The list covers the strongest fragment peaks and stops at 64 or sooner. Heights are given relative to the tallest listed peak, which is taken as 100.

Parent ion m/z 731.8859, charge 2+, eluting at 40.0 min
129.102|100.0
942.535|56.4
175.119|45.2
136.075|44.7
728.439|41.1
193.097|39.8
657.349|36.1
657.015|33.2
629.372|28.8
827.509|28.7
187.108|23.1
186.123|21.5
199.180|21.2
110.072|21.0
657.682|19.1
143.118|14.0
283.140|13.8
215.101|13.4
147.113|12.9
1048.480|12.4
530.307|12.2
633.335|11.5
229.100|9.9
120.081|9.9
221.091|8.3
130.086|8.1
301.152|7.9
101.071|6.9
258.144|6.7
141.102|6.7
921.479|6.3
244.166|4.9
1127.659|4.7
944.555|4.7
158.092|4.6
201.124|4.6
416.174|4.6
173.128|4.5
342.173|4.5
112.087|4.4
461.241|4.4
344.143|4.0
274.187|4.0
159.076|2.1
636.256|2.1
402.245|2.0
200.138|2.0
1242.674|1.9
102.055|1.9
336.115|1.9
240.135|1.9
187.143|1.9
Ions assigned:
175.12,y1
402.25,y3
530.31,y4
629.37,y5
728.44,y6
827.51,y7
942.54,y8
1127.66,y10
1242.67,y11
221.09,b2
336.12,b3
636.26,b6
158.09,y1-NH3
193.10,a2
186.12,int. GK
187.11,int. DV-CO
215.10,int. DV
301.15,int. DGK
416.17,int. DGKD
101.07,imm. Q
112.09,imm. R-NH3
136.08,imm. Y
Leading candidate: GYDGKDVVVQNLR
Conf.: near certain
Bond coverage: 9 of 12; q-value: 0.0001; Observed mass: 1461.757 Da

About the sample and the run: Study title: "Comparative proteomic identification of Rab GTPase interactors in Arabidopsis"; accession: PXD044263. Taxonomy: Arabidopsis thaliana. Experimental condition: strain: Col-0; material: roots; treatment: naphthyl acetic acid; dose: 5 µM; time: 3 days after treatment (17 days growth); medium: 0.3x Murashige and Skoog, 1% sucrose, liquid; extract: anti-GFP co-immunoprecipitation of crosslinked microsomes. Proteins were cut into peptides with trypsin. MS/MS acquired on Q Exactive.